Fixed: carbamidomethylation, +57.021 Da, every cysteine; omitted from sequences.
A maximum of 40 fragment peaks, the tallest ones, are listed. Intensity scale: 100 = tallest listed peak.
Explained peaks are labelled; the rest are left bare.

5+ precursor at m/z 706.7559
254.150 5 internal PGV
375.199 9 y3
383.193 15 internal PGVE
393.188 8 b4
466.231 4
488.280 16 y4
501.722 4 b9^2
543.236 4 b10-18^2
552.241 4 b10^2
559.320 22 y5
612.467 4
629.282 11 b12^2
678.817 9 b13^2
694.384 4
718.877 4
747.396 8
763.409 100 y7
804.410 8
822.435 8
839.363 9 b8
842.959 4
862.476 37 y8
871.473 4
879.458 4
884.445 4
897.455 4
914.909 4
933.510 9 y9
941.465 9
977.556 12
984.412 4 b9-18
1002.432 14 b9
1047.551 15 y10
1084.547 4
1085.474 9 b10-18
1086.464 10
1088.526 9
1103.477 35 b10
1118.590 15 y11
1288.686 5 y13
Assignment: TPGHPEYGYTPGVETTTGPLGQGIANAVGFAIAER at M+1
Estimated confidence: probable, 85%
Alternative assignments: TPGHPEYGYTPGVETTTGPLGQ(+0.98)GIANAVGFAIAER, unlikely, 5%
A deamidated peptide is hard to tell from a heavier isotope of the unmodified one.
PTMs: none
Elemental formula: C157H238N42O51
Monoisotopic mass: 3527.7321 Da
Explained intensity: 77%
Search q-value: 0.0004

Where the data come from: Protease: trypsin. Instrument: Q Exactive HF; fragmentation: HCD.